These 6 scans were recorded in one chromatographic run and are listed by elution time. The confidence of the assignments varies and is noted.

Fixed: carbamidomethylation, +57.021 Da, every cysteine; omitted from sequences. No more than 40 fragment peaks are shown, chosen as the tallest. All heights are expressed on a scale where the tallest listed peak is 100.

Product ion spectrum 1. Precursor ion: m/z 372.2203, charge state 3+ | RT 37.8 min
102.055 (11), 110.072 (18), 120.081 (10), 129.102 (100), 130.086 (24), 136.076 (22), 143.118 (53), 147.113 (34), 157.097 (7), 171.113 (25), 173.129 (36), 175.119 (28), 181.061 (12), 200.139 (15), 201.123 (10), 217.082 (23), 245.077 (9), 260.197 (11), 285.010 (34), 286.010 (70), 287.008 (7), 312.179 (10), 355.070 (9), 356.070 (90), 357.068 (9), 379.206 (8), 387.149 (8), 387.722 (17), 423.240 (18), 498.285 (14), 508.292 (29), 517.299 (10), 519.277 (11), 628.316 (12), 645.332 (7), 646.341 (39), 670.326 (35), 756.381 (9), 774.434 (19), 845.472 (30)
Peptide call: VGLAKEEQIK
ID confidence: 99%
Modifications: none | Precursor mass error: -0.3 ppm | Observed mass: 1113.639 Da | Residues whose order the peaks leave open: E7-Q8
Labelled peaks: imm(E) (102.055) | a2 (129.102) | y1-NH3 (130.086) | y1 (147.113) | b2 (157.097) | y2 (260.197) | y6-NH3++ (379.206) | EEQ internal (387.149) | y6++ (387.722) | y7++ (423.240) | y9++ (508.292) | y4 (517.299) | y5 (646.341) | y6 (774.434) | y7 (845.472)

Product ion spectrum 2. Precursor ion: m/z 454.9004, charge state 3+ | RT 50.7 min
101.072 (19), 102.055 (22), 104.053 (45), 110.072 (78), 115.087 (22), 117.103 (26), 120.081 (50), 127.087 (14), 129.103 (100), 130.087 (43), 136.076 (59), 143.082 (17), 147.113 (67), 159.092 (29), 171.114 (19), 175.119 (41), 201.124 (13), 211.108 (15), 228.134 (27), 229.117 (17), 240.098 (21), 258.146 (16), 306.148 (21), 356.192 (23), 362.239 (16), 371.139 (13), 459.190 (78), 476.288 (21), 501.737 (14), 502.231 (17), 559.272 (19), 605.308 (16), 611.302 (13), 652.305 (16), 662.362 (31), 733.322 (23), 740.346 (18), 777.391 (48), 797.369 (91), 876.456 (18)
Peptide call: VQQMVDWNSKK
ID confidence: 99%
Modifications: none | Precursor mass error: +2.3 ppm | Observed mass: 1361.679 Da | Residues whose order the peaks leave open: V1-Q2, S9-K10
Labelled peaks: imm(Q) (101.072) | imm(M) (104.053) | y1-H2O (129.103) | y1-NH3 (130.087) | y1 (147.113) | imm(W) (159.092) | b2-NH3 (211.108) | b2 (228.134) | b3 (356.192) | y3 (362.239) | y4 (476.288) | y9-H2O++ (559.272) | y5 (662.362) | y6 (777.391) | y7 (876.456)

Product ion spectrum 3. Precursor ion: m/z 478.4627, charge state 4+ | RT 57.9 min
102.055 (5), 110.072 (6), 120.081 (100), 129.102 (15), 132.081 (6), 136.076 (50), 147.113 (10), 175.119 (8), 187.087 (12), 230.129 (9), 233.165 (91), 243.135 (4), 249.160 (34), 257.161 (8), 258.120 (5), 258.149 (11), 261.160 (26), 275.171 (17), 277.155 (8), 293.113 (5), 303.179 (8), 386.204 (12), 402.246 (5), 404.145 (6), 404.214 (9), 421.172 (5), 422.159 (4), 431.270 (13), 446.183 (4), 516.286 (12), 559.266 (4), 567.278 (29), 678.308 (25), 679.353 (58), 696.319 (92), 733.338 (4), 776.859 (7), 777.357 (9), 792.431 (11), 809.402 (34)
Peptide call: CRELEDALDSERDM[+15.9949]R
ID confidence: 60%
Observed mass: 1909.822 Da
Labelled peaks: imm(E) (102.055) | y1 (175.119) | b3 (446.183) | b4 (559.266) | y12++ (733.338)

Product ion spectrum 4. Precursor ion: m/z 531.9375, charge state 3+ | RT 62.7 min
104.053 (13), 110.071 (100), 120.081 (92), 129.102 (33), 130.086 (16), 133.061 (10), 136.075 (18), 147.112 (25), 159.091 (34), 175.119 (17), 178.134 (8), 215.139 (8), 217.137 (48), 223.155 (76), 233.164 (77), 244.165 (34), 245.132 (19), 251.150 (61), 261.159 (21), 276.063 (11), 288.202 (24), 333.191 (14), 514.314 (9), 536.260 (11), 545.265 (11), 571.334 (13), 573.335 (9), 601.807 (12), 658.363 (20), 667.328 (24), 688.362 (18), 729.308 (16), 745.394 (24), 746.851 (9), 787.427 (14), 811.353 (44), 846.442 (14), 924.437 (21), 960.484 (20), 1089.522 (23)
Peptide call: FIMLENTSSGPNRK
ID confidence: 99%
Modifications: none | Precursor mass error: -4.6 ppm | Observed mass: 1592.791 Da | Residues whose order the peaks leave open: F1-I2, P11-R13
Labelled peaks: imm(M) (104.053) | imm(F) (120.081) | y1-H2O (129.102) | y1-NH3 (130.086) | y1 (147.112) | a2 (233.164) | b2 (261.159) | y4 (514.314) | y10-H2O++ (536.260) | y10++ (545.265) | y5 (571.334) | y11++ (601.807) | y6 (658.363) | y12++ (667.328) | y7 (745.394) | y8 (846.442) | y9 (960.484) | y10 (1089.522)

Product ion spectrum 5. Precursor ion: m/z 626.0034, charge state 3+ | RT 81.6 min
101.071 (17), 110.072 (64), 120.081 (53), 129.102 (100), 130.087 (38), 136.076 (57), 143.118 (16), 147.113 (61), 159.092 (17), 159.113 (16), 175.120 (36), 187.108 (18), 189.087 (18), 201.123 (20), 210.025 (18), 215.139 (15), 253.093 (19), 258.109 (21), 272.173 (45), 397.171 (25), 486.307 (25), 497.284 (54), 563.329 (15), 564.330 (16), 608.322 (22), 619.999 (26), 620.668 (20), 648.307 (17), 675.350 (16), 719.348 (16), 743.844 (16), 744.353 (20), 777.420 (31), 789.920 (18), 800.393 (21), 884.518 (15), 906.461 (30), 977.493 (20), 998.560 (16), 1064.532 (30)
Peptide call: QGIDLVHDNPERELIK
ID confidence: 90%
Modifications: none | Precursor mass error: +1.8 ppm | Observed mass: 1874.988 Da | Residues whose order the peaks leave open: Q1-L5, V6-D8, P10-I15
Labelled peaks: a1 (101.071) | imm(H) (110.072) | y1-H2O (129.102) | y1-NH3 (130.087) | y1 (147.113) | b4-NH3 (397.171) | precursor-H2O+++ (619.999) | y11++ (675.350) | b13-NH3++ (743.844) | b14-NH3++ (800.393) | y7 (884.518) | y8 (998.560)

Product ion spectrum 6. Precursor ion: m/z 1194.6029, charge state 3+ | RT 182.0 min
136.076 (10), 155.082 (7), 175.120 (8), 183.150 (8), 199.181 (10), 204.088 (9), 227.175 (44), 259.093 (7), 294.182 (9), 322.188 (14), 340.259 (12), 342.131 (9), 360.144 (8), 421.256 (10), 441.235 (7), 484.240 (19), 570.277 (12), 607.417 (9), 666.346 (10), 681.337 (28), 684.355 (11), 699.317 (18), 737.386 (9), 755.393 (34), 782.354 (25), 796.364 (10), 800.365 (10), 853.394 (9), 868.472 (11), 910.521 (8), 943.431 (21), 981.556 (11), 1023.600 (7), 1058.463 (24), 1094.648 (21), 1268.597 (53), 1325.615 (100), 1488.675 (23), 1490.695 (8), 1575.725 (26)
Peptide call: ILIPGITDTVAP[+15.9949]LTEEETLAYGPIDFDMEVFR
ID confidence: 90%
Modifications: oxidation on P12 | Precursor mass error: -0.8 ppm | Observed mass: 3580.787 Da | Residues whose order the peaks leave open: P4-I6, T7-V10, P12-A20, P23-I24, M28-E29
Labelled peaks: imm(Y) (136.076) | PG internal (155.082) | y1 (175.120) | a2 (199.181) | b2 (227.175) | EE internal (259.093) | y2 (322.188) | b3 (340.259) | y3 (421.256) | PGITD internal (484.240) | b6 (607.417) | y5 (681.337) | y6 (796.364) | y7 (943.431) | b10 (1023.600) | y8 (1058.463) | b11 (1094.648) | y10 (1268.597) | y11 (1325.615) | y12 (1488.675)

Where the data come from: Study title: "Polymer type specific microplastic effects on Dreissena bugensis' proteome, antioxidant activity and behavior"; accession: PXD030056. Taxonomy: Dreissena rostriformis bugensis. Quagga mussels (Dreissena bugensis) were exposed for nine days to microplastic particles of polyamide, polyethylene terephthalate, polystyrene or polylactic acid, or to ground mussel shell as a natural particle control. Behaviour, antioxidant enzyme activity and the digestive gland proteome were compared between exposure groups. Sample details: material: digestive gland. The digesting enzyme was trypsin. Instrument | Q Exactive HF-X.